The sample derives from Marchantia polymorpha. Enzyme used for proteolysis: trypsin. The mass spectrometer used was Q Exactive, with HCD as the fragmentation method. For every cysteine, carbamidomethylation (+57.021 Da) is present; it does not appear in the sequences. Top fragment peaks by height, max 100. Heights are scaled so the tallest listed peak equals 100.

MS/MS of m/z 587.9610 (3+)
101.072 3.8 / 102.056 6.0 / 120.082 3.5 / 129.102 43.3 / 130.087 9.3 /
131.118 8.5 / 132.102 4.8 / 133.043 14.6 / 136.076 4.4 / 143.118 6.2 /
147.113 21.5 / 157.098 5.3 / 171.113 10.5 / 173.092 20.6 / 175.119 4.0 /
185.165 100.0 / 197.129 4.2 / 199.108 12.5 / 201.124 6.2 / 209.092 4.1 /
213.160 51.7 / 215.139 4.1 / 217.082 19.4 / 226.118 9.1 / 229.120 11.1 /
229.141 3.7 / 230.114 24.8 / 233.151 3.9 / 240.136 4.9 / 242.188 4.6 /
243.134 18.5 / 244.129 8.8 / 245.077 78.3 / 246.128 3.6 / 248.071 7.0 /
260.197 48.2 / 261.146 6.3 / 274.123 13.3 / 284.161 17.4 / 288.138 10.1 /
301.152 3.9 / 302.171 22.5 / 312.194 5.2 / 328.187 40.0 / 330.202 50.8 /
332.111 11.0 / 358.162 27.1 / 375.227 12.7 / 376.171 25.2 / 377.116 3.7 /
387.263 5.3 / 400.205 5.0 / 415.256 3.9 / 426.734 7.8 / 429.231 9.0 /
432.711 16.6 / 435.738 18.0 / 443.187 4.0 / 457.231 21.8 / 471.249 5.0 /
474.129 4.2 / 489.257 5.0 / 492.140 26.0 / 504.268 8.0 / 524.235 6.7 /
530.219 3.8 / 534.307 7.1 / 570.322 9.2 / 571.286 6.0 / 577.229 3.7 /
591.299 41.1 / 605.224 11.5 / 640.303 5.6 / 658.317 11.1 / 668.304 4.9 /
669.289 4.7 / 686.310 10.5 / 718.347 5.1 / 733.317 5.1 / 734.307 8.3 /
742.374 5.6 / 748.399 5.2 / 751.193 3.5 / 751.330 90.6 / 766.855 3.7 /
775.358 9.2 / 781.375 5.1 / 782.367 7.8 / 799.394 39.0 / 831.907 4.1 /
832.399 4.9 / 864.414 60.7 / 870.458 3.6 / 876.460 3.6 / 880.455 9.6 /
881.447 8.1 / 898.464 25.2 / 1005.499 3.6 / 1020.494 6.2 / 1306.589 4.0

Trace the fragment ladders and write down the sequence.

The uncharged mass of the precursor at m/z 587.9610 (3+) is 1760.861 Da.

y ladder, starting at 19.018 for water plus a proton, read from the C-terminus:
y1 147.113: +128.095 = K
y2 260.197: +113.084 = L/I
y3 375.227: +115.030 = D
y4 504.268: +129.041 = E
y5 591.299: +87.031 = S
y6 751.330: +160.031 = C(+57.02)
y7 864.414: +113.084 = L/I
y? 1306.589: +442.175 = a gap, left open
Gap between the last y ion and the whole peptide (MH+): 455.28 = a gap, left open

b series, read from the N-terminus, beginning at a proton (1.007):
b2 213.160: +212.153 = possibly L/I + V (order not shown)
b3 328.187: +115.027 = D
b5 570.322: +242.135 = possibly E + L/I, or K + N (order not shown)
b7 742.374: +172.052 = possibly D + G (order not shown)
b8 799.394: +57.020 = G
b9 898.464: +99.070 = V

b 328.187 plus y 1306.589 differs from the neutral mass plus two protons by 128.10 = K
b 570.322 plus y 1306.589 differs from the neutral mass plus two protons by 114.04 = N

Partial sequence: [212.153]DKN[172.052]GVLCSEDLK. Mass does not tell L from I, so L stands for either.

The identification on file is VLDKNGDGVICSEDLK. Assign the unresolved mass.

212.153 Da is VL, whose residues add up to 212.152.
172.052 Da is GD, whose residues add up to 172.048.
Peptide mass: 1760.861 Da (calculated).

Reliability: 0.99
Annotation:
m/z 147.113: y1
m/z 260.197: y2
m/z 375.227: y3
m/z 504.268: y4
m/z 591.299: y5
m/z 751.330: y6
m/z 376.171: y6²⁺
m/z 864.414: y7
m/z 432.711: y7²⁺
m/z 1306.589: y12
m/z 775.358: y14²⁺
m/z 831.907: y15²⁺
m/z 213.160: b2
m/z 328.187: b3
m/z 570.322: b5
m/z 742.374: b7
m/z 799.394: b8
m/z 400.205: b8²⁺
m/z 898.464: b9
m/z 129.102: y1-H2O
m/z 130.087: y1-NH3
m/z 242.188: y2-H2O
m/z 733.317: y6-H2O
m/z 734.307: y6-NH3
m/z 766.855: y14-NH3²⁺
m/z 782.367: b8-NH3
m/z 880.455: b9-H2O
m/z 185.165: a2
m/z 157.098: GV internal
m/z 201.124: LD-CO internal
m/z 217.082: SE internal
m/z 229.120: LD internal
m/z 244.129: DK internal
m/z 245.077: ED internal
m/z 246.128: IC-CO internal
m/z 248.071: CS internal
m/z 274.123: IC internal
m/z 332.111: SED internal
m/z 358.162: EDL internal
m/z 377.116: CSE internal
m/z 492.140: CSED internal
m/z 102.056: immonium E
m/z 133.043: immonium C(cam)